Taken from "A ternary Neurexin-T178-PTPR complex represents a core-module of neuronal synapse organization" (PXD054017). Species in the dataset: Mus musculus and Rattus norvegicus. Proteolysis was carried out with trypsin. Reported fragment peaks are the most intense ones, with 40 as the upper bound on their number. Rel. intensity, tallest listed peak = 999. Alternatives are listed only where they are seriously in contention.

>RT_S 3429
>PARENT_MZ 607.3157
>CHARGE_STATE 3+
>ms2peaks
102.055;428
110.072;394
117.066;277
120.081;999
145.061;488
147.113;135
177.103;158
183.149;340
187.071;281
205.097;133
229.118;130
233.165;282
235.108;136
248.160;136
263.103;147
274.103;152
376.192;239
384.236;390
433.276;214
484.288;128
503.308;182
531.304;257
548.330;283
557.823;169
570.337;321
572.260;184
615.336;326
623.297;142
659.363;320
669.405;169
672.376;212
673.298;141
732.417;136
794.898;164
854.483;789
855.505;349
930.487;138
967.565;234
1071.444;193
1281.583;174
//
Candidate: SGEGFIDFIGQVHK(+57.02)TK (0.85); else SGEGFIDFIGQVH(+57.02)KTK (0.05)
Molecular formula: C82H126N22O25
Calculated mass: 1818.9264 Da
Error: -0.6 ppm
Bonds covered: 11 of 15
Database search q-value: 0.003
Order not shown by the fragments: S1-G2, G4-I6, G10-Q11
Fragment ions under the best match:
ion	m/z
Imm-E	102.06
Imm-H	110.07
a2	117.07
Imm-F	120.08
b2	145.06
y1	147.11
int. GF-CO	177.10
int. GE	187.07
int. GF	205.10
int. ID	229.12
int. DF-CO	235.11
y2	248.16
int. DF	263.10
b3	274.10
y3	433.28
y8++	484.29
y9++	557.82
y4	570.34
y10++	615.34
y5	669.41
y7	854.48
y8	967.57